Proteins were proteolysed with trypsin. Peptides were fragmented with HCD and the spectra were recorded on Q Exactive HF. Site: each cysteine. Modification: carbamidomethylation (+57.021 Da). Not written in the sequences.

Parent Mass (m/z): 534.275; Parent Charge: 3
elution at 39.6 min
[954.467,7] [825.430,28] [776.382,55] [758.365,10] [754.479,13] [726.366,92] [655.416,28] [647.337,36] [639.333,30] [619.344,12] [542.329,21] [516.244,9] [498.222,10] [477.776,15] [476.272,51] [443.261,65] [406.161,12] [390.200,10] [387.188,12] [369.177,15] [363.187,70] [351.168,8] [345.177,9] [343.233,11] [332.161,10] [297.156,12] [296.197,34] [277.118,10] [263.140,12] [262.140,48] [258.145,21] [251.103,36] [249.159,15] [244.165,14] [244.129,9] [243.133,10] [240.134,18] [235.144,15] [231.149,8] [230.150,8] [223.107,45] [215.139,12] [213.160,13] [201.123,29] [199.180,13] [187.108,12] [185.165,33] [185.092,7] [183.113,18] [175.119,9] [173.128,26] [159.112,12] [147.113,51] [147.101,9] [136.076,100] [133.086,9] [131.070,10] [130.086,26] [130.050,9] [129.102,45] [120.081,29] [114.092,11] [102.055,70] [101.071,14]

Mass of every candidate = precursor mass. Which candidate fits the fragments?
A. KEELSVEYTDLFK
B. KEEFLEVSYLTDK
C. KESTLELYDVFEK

Answer: B

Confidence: 99%
Annotated peaks: imm E = 102.06 | imm F = 120.08 | y1-H2O = 129.10 | y1-NH3 = 130.09 | imm Y = 136.08 | y1 = 147.11 | int. VS-CO = 159.11 | b3-H2O++ = 185.09 | int. VS = 187.11 | int. LT = 215.14 | int. SY-CO = 223.11 | a2 = 230.15 | b2-H2O = 240.13 | int. LE = 243.13 | y2-H2O = 244.13 | int. SY = 251.10 | b2 = 258.15 | y2 = 262.14 | int. EF = 277.12 | y3-H2O = 345.18 | y3 = 363.19 | b3-H2O = 369.18 | b3 = 387.19 | int. EFL = 390.20 | int. EEF = 406.16 | y4 = 476.27 | b4-H2O = 516.24 | a5 = 619.34 | y5 = 639.33 | b5 = 647.34 | y6 = 726.37 | b6-H2O = 758.37 | b6 = 776.38 | y7 = 825.43 | y8 = 954.47